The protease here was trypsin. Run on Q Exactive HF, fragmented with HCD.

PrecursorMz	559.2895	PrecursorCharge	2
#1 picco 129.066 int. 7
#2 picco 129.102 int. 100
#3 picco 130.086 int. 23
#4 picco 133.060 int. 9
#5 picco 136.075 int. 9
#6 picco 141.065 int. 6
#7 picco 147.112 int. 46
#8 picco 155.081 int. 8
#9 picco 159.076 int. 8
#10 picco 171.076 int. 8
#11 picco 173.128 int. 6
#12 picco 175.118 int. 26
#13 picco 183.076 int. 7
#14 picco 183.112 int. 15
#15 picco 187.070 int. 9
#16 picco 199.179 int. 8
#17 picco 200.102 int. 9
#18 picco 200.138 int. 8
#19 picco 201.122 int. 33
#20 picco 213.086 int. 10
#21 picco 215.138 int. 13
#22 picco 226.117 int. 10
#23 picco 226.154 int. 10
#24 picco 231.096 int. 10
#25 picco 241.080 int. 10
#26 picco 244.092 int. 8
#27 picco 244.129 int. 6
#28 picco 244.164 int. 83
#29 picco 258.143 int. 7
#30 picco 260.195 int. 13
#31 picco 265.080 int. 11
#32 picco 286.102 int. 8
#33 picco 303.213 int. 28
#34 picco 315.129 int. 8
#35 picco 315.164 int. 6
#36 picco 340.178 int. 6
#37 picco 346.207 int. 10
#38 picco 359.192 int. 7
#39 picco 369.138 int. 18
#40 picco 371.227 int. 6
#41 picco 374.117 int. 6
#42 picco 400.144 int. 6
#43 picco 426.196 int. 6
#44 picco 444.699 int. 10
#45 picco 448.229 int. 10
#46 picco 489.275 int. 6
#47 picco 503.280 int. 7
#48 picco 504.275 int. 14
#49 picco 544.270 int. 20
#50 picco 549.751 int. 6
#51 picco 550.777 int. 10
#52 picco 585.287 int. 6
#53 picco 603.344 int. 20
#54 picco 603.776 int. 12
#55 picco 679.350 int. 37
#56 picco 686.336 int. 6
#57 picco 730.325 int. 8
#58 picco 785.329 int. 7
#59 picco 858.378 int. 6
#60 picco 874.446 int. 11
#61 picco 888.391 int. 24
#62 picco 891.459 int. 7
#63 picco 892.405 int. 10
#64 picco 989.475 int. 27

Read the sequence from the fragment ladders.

The precursor ion (m/z 559.2895, charge 2+) has a neutral mass of 1116.564 Da.

y series, C-terminal residue first, counted from water plus a proton (19.018):
y1 147.112: +128.094 = K
y2 260.195: +113.083 = L/I
y4 503.280: +243.085 = a gap consistent with D + Q, or E + N, or G + W
y(n) 874.446: +371.166 = residues not identified by this step
y(n) 989.475: +115.029 = D
End of the y ladder to MH+: 128.10 = K

b ions: N-terminus first, starting mass one proton (1.007):
b2 244.129: +243.122 = a gap consistent with D + K, or R + S
b(n) 730.325: +486.196 = residues not identified by this step
b(n) 858.378: +128.053 = Q
Subtracting water and the last b ion from MH+: 241.18 = a gap consistent with K + L/I

b 730.325 plus y 503.280 differs from the neutral mass plus two protons by 115.03 = D

That gives KD<371.166>DQLK; these steps do not settle the rest. Read L as L or I.

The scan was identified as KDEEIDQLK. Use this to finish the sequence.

371.166 = EEI (calculated 371.169)
Its calculated mass is 1116.566 Da, and the precursor gives 1116.564.

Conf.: 99%
What each peak is: y1 147.112, y2 260.195, y4 503.280, y7 874.446, y8 989.475, b2 244.129, b6 730.325, b7 858.378, y1-H2O 129.102, y1-NH3 130.086, y3-NH3 371.227, b2-H2O 226.117, prec-NH3^2+ 550.777